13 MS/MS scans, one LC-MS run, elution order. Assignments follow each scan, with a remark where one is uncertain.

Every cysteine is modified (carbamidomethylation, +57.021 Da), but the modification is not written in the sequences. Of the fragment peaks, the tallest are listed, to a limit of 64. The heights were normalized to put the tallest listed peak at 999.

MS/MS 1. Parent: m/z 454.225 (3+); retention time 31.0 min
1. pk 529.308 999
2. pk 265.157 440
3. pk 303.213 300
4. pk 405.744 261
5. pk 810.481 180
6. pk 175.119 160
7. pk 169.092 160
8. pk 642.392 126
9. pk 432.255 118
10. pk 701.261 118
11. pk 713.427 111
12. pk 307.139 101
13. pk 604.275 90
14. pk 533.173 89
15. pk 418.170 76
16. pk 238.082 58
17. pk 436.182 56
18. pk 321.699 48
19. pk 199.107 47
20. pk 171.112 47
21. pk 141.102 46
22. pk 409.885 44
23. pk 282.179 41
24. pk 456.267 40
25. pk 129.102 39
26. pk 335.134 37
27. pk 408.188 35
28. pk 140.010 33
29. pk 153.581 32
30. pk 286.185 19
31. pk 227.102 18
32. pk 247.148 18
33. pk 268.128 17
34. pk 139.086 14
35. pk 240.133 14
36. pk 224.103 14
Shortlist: {"QGS[+79.9663]PTPALPEKR": "98%"}
PTMs: phosphorylation on S3 | Monoisotopic mass: 1359.6548 Da | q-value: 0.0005
Assignments: 171.11 [int PT-CO]; 175.12 [y(1)]; 199.11 [int PT]; 227.10 [int PE]; 265.16 [y(4)^2]; 282.18 [int PAL]; 286.19 [y(2)-NH3]; 303.21 [y(2)]; 321.70 [y(5)^2]; 405.74 [y(7)^2]; 432.26 [y(3)]; 456.27 [y(8)^2]; 529.31 [y(4)]; 533.17 [b(5)-H2O]; 642.39 [y(5)]; 701.26 [b(7)-H2O]; 713.43 [y(6)]; 810.48 [y(7)]

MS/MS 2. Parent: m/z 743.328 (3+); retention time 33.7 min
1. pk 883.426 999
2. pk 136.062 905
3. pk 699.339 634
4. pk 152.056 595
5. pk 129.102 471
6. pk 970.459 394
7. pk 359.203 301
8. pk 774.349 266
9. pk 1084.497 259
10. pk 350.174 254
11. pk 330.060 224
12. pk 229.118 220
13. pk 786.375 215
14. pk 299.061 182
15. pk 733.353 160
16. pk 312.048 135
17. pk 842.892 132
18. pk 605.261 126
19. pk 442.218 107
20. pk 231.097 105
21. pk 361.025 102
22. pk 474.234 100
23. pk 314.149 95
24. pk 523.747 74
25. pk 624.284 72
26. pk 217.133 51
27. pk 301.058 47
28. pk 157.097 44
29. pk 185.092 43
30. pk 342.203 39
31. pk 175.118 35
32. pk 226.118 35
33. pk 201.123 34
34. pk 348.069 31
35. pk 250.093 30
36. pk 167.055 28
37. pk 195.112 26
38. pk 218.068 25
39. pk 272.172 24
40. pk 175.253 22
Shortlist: {"KTEMDKS[+79.9663]PFNSPSPQDSPR": "99%"}
PTMs: phosphorylation on S7 | Monoisotopic mass: 2226.9617 Da | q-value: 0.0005
Assignments: 157.10 [int SP-CO]; 175.12 [y(1)]; 185.09 [int SP]; 226.12 [int PQ]; 231.10 [int TE]; 272.17 [y(2)]; 350.17 [y(6)^2]; 359.20 [y(3)]; 442.22 [y(8)^2]; 474.23 [y(4)]; 523.75 [b(9)-H3PO4^2]; 605.26 [b(5)]; 624.28 [b(11)-H3PO4^2]; 699.34 [y(6)]; 733.35 [b(6)]; 786.38 [y(7)]; 883.43 [y(8)]; 970.46 [y(9)]; 1084.50 [y(10)]

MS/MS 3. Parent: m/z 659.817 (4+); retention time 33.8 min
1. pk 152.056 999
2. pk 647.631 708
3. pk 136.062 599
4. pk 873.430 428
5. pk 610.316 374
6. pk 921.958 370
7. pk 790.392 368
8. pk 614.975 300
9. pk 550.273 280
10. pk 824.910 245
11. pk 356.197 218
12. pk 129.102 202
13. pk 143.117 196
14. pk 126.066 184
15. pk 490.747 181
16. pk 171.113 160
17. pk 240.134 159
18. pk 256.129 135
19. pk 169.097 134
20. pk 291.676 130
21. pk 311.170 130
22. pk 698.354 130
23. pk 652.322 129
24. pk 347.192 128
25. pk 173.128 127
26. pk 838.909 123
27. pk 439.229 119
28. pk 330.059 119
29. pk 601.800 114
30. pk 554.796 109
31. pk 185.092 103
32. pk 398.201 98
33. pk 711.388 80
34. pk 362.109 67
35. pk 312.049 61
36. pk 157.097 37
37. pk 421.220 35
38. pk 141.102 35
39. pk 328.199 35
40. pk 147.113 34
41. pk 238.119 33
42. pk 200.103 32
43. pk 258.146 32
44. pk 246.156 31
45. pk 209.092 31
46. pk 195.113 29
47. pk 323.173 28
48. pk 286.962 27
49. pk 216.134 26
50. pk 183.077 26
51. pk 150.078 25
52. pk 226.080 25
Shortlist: {"AVSPAAAQPPS[+79.9663]PSSAEKPGDEPGRPR": "90%"}
PTMs: phosphorylation on S11 | Monoisotopic mass: 2635.2392 Da | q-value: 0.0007
Assignments: 141.10 [int PA-CO]; 143.12 [a(2)]; 157.10 [int SP-CO]; 169.10 [int PA]; 171.11 [b(2)]; 185.09 [int SP]; 195.11 [int PP]; 200.10 [int AQ]; 238.12 [int SPA-H2O]; 240.13 [b(3)-H2O]; 256.13 [int SPA]; 258.15 [b(3)]; 291.68 [y(5)^2]; 311.17 [int PAAA]; 323.17 [int QPP]; 347.19 [y(6)-H2O^2]; 356.20 [y(6)^2]; 362.11 [int PPS[+79.9663]]; 398.20 [int KPGD]; 439.23 [int PAAAQ]; 490.75 [y(9)^2]; 554.80 [y(10)^2]; 610.32 [y(11)-H2O^2]; 647.63 [y(18)^3]; 698.35 [y(13)^2]; 711.39 [y(6)]; 790.39 [y(15)^2]; 824.91 [y(16)-H3PO4^2]; 921.96 [y(18)-H3PO4^2]

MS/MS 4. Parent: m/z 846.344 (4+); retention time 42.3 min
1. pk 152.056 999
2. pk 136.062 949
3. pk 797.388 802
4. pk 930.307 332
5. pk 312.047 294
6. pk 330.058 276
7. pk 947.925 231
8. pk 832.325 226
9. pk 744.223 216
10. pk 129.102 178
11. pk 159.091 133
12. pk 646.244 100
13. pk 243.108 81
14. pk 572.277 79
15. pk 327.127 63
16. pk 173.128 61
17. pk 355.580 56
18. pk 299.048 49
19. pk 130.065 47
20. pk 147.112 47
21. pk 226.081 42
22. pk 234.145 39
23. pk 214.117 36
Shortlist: unidentified

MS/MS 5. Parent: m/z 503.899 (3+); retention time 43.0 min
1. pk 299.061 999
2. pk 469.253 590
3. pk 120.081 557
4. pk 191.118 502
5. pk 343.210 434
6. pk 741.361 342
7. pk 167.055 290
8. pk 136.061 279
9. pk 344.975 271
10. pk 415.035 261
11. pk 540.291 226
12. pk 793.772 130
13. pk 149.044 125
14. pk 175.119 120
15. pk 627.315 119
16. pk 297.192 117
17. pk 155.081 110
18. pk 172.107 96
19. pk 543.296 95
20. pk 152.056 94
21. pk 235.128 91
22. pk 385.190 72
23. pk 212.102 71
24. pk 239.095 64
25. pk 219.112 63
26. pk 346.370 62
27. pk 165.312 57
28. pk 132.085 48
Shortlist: {"AFGPGLQGGSAGS[+79.9663]PAR": "99%"}
PTMs: phosphorylation on S13 | Monoisotopic mass: 1508.6773 Da
Assignments: 120.08 [Imm-F]; 155.08 [int GP]; 172.11 [y(3)^2]; 175.12 [y(1)]; 191.12 [a(2)]; 212.10 [int GPG]; 219.11 [b(2)]; 235.13 [y(5)-H3PO4^2]; 343.21 [y(3)]; 469.25 [y(5)-H3PO4]; 540.29 [y(6)-H3PO4]; 543.30 [b(6)]; 627.32 [y(7)-H3PO4]; 741.36 [y(9)-H3PO4]

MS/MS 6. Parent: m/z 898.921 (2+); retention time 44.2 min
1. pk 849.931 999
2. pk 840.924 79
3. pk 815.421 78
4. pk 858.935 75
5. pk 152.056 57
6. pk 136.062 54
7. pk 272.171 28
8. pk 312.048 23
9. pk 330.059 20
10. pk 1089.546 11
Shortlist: {"S[+79.9663]AVEQLCLAESTRPR": "55%", "none of these": "45%"}
Assignments: 272.17 [y(2)]; 815.42 [y(14)^2]; 849.93 [precursor-H3PO4^2]; 1089.55 [y(9)]

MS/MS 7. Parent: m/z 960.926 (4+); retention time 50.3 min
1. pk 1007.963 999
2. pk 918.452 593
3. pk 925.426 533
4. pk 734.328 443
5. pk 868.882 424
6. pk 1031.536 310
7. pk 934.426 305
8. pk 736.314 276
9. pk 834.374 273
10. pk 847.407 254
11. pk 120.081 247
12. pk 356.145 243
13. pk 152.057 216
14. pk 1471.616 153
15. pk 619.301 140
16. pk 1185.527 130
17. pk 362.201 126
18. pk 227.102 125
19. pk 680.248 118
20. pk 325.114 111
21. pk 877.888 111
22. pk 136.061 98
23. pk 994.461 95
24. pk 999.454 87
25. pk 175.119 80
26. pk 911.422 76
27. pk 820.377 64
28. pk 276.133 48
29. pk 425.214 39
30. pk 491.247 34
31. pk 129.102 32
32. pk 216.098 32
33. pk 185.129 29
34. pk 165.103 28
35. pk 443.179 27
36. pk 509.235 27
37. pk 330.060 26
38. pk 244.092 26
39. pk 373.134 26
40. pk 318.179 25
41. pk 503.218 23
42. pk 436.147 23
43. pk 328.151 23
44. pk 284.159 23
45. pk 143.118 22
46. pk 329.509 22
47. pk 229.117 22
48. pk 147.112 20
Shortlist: {"DTEVGHQAHEHTEPVS[+79.9663]LFPEESSGEIAIDQESQK": "40%", "DTEVGHQAHEHTEPVSLFPEESS[+79.9663]GEIAIDQESQK": "35%", "DTEVGHQAHEHTEPVSLFPEES[+79.9663]SGEIAIDQESQK": "15%"}
The fragments leave the site open.
Assignments (best match): 120.08 [Imm-F]; 129.10 [y(1)-H2O]; 147.11 [y(1)]; 185.13 [int IA]; 216.10 [int SQ]; 227.10 [int EP]; 229.12 [int EV]; 244.09 [int DQ]; 328.15 [int TEP]; 356.15 [int PEE]; 362.20 [y(3)]; 373.13 [int DQE]; 443.18 [int PEES]; 491.25 [y(4)]; 619.30 [y(5)]; 734.33 [y(6)]; 736.31 [b(13)^2]; 834.37 [b(15)^2]; 847.41 [y(7)]; 868.88 [b(16)-H3PO4^2]; 918.45 [y(8)]; 925.43 [b(17)-H3PO4^2]; 1031.54 [y(9)]; 1185.53 [y(21)^2]; 1471.62 [b(13)]

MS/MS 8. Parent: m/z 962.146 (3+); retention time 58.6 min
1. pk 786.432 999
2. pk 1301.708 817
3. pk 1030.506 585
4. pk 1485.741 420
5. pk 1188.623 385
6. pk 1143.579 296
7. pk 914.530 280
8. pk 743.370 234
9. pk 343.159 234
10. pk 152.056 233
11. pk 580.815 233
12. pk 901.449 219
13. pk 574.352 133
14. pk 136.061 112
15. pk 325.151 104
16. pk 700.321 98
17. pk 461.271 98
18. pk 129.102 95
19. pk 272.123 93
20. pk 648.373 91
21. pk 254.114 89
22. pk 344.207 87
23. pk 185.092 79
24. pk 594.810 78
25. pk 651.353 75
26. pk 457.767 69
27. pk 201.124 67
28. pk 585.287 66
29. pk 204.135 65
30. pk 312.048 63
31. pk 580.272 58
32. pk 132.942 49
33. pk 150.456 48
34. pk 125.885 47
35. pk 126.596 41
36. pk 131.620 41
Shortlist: {"KKYDLES[+79.9663]ASAILPSSAIEDPDLGSLGK": "45%", "KKYDLESAS[+79.9663]AILPSSAIEDPDLGSLGK": "40%"}
The fragments leave the site open.
Assignments (best match): 129.10 [b(2)^2]; 185.09 [int PS]; 201.12 [int SL]; 204.14 [y(2)]; 254.11 [int PSS-H2O]; 272.12 [int PSS]; 343.16 [int PSSA]; 461.27 [y(5)]; 574.35 [y(6)]; 585.29 [int PSSAIE]; 594.81 [b(11)-H3PO4^2]; 648.37 [b(5)]; 651.35 [b(12)-H3PO4^2]; 743.37 [y(15)^2]; 786.43 [y(8)]; 901.45 [y(9)]; 1030.51 [y(10)]; 1143.58 [y(11)]; 1188.62 [b(11)-H3PO4]; 1301.71 [b(12)-H3PO4]; 1485.74 [y(15)]

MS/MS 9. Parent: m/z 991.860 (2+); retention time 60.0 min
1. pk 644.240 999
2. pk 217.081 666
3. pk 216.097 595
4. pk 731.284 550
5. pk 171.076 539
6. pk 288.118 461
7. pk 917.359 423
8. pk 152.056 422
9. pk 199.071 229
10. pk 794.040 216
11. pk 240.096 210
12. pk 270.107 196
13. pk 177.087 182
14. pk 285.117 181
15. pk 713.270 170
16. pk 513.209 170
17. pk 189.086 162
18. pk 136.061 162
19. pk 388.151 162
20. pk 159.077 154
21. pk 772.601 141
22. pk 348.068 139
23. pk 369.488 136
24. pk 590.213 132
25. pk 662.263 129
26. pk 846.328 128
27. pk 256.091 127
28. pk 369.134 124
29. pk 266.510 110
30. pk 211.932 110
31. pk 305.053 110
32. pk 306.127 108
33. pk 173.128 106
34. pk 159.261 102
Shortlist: {"SGAMSPMS[+79.9663]WNSDASTSEAS": "30%", "SGAMSPMSWNSDAS[+79.9663]TSEAS": "20%", "SGAMSPMSWNS[+79.9663]DASTSEAS": "15%", "SGAMS[+79.9663]PMSWNSDASTSEAS": "10%", "none of these": "25%"}
The fragments leave the site open.
Assignments (best match): 159.08 [y(2)-H2O]; 177.09 [y(2)]; 216.10 [b(3)]; 288.12 [y(3)-H2O]; 306.13 [y(3)]; 513.21 [b(6)-H2O]; 662.26 [b(7)]; 731.28 [b(8)-H3PO4]; 917.36 [b(9)-H3PO4]

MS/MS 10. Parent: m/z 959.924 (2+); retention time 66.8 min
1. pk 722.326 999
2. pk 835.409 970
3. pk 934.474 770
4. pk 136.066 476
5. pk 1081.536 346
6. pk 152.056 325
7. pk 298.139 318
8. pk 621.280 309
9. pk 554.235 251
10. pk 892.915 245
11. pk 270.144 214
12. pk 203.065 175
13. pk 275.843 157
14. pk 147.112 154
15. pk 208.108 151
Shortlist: {"DSLSS[+79.9663]PGNFVLTCQWK": "75%", "DSLS[+79.9663]SPGNFVLTCQWK": "10%"}
The fragments leave the site open.
Assignments (best match): 147.11 [y(1)]; 203.07 [b(2)]; 298.14 [b(3)-H2O]; 621.28 [y(4)]; 722.33 [y(5)]; 835.41 [y(6)]; 934.47 [y(7)]; 1081.54 [y(8)]

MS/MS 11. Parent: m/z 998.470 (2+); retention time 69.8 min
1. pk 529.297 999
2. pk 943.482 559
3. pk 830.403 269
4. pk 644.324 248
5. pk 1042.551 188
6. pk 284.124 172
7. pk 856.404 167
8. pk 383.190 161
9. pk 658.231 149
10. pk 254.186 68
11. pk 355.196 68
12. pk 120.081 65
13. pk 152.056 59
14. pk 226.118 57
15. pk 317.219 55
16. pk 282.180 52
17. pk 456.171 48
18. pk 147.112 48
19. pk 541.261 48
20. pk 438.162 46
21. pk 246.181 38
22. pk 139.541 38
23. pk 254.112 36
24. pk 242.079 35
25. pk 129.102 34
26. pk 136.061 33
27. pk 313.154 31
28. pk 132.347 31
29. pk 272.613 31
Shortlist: {"ISVGS[+79.9663]DSDLVIWDPDAVK": "40%", "ISVGSDS[+79.9663]DLVIWDPDAVK": "30%", "IS[+79.9663]VGSDSDLVIWDPDAVK": "25%"}
The fragments leave the site open.
Assignments (best match): 129.10 [y(1)-H2O]; 147.11 [y(1)]; 246.18 [y(2)]; 282.18 [b(3)-H2O]; 284.12 [int PDA]; 317.22 [y(3)]; 383.19 [int PDAV]; 529.30 [y(5)]; 541.26 [b(6)-H3PO4]; 644.32 [y(6)]; 830.40 [y(7)]; 856.40 [b(9)-H3PO4]; 943.48 [y(8)]; 1042.55 [y(9)]

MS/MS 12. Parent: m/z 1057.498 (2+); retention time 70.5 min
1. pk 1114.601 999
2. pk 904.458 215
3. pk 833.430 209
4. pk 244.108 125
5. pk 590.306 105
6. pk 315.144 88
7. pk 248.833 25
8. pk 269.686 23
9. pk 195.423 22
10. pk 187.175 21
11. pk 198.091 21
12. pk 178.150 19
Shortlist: {"GWAFGSNS[+79.9663]LPIAGSVGMGVAR": "50%", "GWAFGS[+79.9663]NSLPIAGSVGMGVAR": "40%"}
The fragments leave the site open.
Assignments (best match): 244.11 [b(2)]; 315.14 [b(3)]; 590.31 [y(6)]; 833.43 [y(9)]; 904.46 [y(10)]; 1114.60 [y(12)]

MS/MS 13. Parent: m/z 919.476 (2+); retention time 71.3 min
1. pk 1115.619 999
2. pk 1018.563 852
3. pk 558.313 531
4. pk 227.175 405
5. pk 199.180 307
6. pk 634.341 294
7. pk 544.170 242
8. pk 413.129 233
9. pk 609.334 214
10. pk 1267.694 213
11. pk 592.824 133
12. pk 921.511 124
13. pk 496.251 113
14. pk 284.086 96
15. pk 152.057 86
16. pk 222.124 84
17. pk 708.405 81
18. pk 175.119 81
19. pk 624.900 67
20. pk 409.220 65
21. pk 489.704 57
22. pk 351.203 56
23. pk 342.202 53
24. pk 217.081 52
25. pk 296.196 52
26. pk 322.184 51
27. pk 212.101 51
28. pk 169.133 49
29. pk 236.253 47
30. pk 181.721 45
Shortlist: {"LLLDTS[+79.9663]PPGGVVLSSFR": "95%"}
PTMs: phosphorylation on S6 | Monoisotopic mass: 1836.9387 Da
Assignments: 175.12 [y(1)]; 199.18 [a(2)]; 212.10 [int PGG]; 217.08 [int DT]; 227.18 [b(2)]; 322.18 [y(2)]; 342.20 [int LLD]; 409.22 [y(3)]; 496.25 [y(4)]; 558.31 [y(11)^2]; 592.82 [y(12)-H3PO4^2]; 609.33 [y(5)]; 708.41 [y(6)]; 921.51 [y(9)]; 1018.56 [y(10)]; 1115.62 [y(11)]

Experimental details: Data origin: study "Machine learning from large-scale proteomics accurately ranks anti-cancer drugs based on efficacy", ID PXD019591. The sample comes from Homo sapiens. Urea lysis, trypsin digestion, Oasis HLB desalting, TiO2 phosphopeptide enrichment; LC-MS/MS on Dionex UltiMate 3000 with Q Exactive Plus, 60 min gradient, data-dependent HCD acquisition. Recorded for this sample: material: cancer cell line. Proteins were cut into peptides with trypsin. The measurements were made on Q Exactive Plus.